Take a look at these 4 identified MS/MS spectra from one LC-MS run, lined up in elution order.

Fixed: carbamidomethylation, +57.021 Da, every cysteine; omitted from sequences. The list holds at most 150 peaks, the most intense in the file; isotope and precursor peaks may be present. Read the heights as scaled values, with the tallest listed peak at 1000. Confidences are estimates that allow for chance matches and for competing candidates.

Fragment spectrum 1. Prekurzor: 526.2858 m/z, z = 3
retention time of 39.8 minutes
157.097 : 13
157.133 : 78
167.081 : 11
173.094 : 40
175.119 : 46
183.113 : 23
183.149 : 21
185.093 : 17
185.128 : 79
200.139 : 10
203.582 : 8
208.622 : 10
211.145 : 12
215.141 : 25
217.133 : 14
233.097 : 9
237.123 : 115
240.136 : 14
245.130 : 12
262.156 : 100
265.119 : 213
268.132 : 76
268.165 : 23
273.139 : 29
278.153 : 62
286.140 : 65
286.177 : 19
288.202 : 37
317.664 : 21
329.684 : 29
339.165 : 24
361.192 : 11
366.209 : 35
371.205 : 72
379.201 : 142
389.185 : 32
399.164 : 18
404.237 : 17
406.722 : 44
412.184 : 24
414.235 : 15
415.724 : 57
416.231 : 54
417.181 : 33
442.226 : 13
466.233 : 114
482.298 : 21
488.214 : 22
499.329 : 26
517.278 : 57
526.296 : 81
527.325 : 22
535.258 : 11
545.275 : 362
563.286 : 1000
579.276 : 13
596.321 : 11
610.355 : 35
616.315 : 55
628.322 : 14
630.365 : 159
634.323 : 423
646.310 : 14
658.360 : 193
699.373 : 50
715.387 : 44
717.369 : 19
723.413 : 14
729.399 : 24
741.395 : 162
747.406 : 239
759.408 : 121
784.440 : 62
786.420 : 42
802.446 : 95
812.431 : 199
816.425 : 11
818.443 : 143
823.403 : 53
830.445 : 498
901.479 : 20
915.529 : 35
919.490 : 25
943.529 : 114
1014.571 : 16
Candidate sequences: {"MQK[+28.0313]EITALAPSTMK": "85%", "another sequence or form": "15%"}
PTMs: dimethylation on K3; Error: -0.5 ppm; Order not fixed by the main ion series: M1-K3, M13-K14
Annotation: 278.153 y2, 379.201 y3, 466.233 y4, 563.286 y5, 634.323 y6, 317.664 y6++, 747.406 y7, 818.443 y8, 919.490 y9, 416.231 b3, 208.622 b3++, 545.275 b4, 273.139 b4++, 658.360 b5, 329.684 b5++, 759.408 b6, 830.445 b7, 415.724 b7++, 943.529 b8, 1014.571 b9, 361.192 y3-H2O, 616.315 y6-H2O, 729.399 y7-H2O, 901.479 y9-H2O, 741.395 b6-H2O, 371.205 b6-H2O++, 812.431 b7-H2O, 406.722 b7-H2O++, 517.278 a4, 630.365 a5, 802.446 a7, 915.529 a8, 157.097 internal-PS-CO, 157.133 internal-AL-CO, 167.081 internal-PS-H2O, 173.094 internal-TA, 185.093 internal-PS, 185.128 internal-AL, 215.141 internal-IT, 233.097 internal-TM, 268.132 internal-PST-H2O, 268.165 internal-K[+28.0313]E-H2O, 286.140 internal-PST, 286.177 internal-K[+28.0313]E, 414.235 internal-QK[+28.0313]E, 417.181 internal-PSTM

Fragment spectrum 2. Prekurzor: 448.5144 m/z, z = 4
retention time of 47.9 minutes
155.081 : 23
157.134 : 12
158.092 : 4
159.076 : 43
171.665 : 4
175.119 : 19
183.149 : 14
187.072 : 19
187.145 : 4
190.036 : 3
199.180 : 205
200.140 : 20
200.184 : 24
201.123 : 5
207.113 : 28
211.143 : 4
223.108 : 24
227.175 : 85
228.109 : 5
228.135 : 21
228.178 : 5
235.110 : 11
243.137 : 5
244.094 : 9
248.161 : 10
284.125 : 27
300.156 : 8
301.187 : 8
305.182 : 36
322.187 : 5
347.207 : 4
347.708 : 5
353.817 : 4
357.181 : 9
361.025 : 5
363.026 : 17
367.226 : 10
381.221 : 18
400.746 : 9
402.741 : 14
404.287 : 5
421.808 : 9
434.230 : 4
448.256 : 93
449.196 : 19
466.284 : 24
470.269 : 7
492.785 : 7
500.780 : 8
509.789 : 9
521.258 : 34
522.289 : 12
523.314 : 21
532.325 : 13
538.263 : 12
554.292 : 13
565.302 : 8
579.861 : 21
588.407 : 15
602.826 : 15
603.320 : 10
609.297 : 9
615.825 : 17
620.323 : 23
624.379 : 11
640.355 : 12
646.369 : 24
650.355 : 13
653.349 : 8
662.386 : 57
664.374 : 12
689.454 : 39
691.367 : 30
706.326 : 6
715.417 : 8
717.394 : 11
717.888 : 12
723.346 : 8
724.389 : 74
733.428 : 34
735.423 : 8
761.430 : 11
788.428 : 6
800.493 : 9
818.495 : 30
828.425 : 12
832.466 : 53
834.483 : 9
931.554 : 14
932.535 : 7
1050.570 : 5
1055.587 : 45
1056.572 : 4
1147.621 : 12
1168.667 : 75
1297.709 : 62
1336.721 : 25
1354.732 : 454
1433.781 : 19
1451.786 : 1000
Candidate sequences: {"LLLPGELAK[+28.0313]HAVSEGTK": "85%", "another sequence or form": "15%"}
PTMs: dimethylation on K9; Error: -0.9 ppm; Order not fixed by the main ion series: T16-K17
Annotation: 248.161 y2, 305.182 y3, 434.230 y4, 521.258 y5, 620.323 y6, 691.367 y7, 828.425 y8, 492.785 y9++, 1055.587 y10, 1168.667 y11, 1297.709 y12, 1354.732 y13, 1451.786 y14, 522.289 y15+++, 227.175 b2, 640.355 y12-H2O++, 1336.721 y13-H2O, 1433.781 y14-H2O, 717.394 y14-H2O++, 717.888 y14-NH3++, 735.423 b14-NH3++, 199.180 a2, 155.081 internal-PG, 159.076 internal-GT, 183.149 internal-LP-CO, 187.072 internal-GE, 211.143 internal-LP, 284.125 internal-PGE, 300.156 internal-GEL, 200.184 a2 iso1, 228.178 b2 iso1

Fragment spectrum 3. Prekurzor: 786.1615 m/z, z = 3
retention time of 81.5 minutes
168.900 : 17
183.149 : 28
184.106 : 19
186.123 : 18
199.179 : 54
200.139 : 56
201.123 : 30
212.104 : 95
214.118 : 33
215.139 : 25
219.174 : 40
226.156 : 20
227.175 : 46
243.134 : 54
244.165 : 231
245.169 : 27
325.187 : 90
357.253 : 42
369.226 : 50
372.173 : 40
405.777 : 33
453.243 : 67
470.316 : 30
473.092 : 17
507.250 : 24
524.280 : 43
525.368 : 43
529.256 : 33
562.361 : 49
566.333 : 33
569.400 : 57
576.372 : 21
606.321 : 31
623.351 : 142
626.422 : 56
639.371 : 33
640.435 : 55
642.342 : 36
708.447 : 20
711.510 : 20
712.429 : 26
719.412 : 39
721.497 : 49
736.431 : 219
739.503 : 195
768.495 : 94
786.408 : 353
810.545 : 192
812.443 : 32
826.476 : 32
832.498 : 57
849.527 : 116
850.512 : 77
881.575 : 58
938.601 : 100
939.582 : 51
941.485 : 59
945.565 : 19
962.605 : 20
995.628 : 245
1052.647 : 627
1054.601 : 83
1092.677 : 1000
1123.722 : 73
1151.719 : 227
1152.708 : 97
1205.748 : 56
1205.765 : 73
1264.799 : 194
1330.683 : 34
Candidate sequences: {"LLGK[+14.0157]VTIAQGGVLPNIQAVLLPK": "85%", "another sequence or form": "15%"}
PTMs: methylation on K4; Error: +0.4 ppm; Order not fixed by the main ion series: G3-V5, P14-N15, V19-L20, P22-K23
Annotation: 244.165 y2, 357.253 y3, 569.400 y5, 640.435 y6, 768.495 y7, 881.575 y8, 1092.677 y10, 1205.765 y11, 227.175 b2, 525.368 b5, 626.422 b6, 739.503 b7, 810.545 b8, 405.777 b8++, 938.601 b9, 995.628 b10, 1052.647 b11, 1151.719 b12, 576.372 b12++, 1264.799 b13, 226.156 y2-H2O, 721.497 b7-H2O, 850.512 b17-NH3++, 199.179 a2, 711.510 a7, 1123.722 a12, 184.106 internal-PN-CO, 200.139 internal-GK[+14.0157], 201.123 internal-VT, 212.104 internal-PN, 214.118 internal-GGV, 215.139 internal-TI, 325.187 internal-LPN, 453.243 internal-PNIQ, 524.280 internal-PNIQA, 623.351 internal-PNIQAV, 245.169 y2 iso1

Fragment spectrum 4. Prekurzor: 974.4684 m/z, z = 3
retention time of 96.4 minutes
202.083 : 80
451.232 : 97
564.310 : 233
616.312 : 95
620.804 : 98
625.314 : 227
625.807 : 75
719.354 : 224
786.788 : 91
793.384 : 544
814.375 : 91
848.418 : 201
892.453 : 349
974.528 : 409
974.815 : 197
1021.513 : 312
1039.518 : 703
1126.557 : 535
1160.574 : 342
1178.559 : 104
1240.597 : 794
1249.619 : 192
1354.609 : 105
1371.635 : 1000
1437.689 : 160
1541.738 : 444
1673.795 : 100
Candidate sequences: {"QVHPDTGISSK[+27.9949]AMGIMNSFVNDIFER": "90%"}
PTMs: formylation on K11; Error: -0.5 ppm; Order not fixed by the main ion series: Q1-I8, S9-K11, N21-D22, F24-R26
Annotation: 451.232 y3, 564.310 y4, 793.384 y6, 892.453 y7, 1039.518 y8, 1126.557 y9, 1240.597 y10, 620.804 y10++, 1371.635 y11, 1541.738 y13, 848.418 b8, 1178.559 b11, 1249.619 b12, 625.314 b12++, 1437.689 b14, 719.354 b14++, 1021.513 y8-H2O, 1354.609 y11-NH3, 1160.574 b11-H2O, 616.312 b12-H2O++, 202.083 internal-NS

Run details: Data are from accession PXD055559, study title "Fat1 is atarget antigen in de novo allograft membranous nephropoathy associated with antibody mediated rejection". The sample originates from Homo sapiens. Conditions of this sample: material: kidney allograft glomeruli (laser-microdissected, FFPE). Digestion of the proteins employed trypsin. The mass spectrometer was Q Exactive.